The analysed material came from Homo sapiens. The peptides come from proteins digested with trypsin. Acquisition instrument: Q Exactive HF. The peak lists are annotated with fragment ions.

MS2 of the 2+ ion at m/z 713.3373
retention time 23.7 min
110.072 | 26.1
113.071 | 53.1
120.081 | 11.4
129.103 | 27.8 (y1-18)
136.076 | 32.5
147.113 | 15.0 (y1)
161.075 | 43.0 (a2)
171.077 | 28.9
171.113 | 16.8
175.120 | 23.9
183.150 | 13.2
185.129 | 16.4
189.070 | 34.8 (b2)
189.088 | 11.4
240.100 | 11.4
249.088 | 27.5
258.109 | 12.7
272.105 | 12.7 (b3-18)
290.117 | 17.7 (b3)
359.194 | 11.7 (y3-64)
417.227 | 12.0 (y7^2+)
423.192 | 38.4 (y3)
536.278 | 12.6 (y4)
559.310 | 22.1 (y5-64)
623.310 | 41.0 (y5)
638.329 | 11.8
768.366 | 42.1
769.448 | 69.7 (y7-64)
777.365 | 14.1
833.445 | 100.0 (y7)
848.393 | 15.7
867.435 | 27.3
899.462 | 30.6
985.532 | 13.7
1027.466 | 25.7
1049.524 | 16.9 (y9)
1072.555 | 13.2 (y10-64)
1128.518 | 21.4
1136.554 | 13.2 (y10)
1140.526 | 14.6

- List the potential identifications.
  GMTSSEPISIM[Oxidation]EK (very high)

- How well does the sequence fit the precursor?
  Since the calculated m/z is 713.3336, the error works out to +5.1 ppm.

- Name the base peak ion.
  At m/z 833.445: y7, corresponding to the last 7 residues (PISIMEK), charge 1+.

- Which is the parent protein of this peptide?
  Collagen alpha-1(XII) chain (COL12A1, Q99715), residues 409 to 421.

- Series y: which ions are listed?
  y1, y3, y4, y5, y7, y9 and y10.